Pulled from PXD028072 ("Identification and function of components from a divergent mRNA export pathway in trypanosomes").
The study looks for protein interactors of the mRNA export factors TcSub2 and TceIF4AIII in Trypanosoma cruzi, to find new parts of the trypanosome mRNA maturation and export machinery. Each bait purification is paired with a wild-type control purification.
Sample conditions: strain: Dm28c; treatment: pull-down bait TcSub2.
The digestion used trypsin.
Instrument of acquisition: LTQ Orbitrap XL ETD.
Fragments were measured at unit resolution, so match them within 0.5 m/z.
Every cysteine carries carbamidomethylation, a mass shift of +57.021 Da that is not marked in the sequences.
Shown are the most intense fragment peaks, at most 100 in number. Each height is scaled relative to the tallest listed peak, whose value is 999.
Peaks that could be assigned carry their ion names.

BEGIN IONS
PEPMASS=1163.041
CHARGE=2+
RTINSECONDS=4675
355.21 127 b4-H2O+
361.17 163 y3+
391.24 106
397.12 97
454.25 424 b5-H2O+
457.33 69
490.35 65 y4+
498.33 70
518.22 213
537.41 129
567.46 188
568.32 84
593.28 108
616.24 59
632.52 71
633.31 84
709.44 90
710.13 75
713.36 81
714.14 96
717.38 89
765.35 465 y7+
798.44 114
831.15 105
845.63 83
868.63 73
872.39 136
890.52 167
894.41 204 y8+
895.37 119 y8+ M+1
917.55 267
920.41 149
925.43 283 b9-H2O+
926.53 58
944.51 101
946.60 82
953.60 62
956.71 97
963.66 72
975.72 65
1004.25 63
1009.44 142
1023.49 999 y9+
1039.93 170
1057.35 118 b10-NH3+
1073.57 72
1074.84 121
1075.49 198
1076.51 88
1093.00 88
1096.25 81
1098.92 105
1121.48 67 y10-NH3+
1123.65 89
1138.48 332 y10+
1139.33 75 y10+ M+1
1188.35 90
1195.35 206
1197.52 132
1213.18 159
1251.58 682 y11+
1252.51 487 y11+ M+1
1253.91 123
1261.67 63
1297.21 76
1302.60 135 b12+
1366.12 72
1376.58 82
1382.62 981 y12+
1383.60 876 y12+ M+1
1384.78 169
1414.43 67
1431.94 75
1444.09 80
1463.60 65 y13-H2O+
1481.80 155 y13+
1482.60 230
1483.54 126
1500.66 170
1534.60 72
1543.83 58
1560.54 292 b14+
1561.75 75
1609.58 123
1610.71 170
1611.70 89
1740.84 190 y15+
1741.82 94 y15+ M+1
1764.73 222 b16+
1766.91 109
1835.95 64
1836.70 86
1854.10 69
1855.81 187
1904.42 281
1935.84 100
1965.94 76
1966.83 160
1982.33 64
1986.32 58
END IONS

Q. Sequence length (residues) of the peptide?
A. Residue count: 21.

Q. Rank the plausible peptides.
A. EGADVLMQVMLDEEGFAESVR (firm, 99%)

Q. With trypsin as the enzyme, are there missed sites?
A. It has none.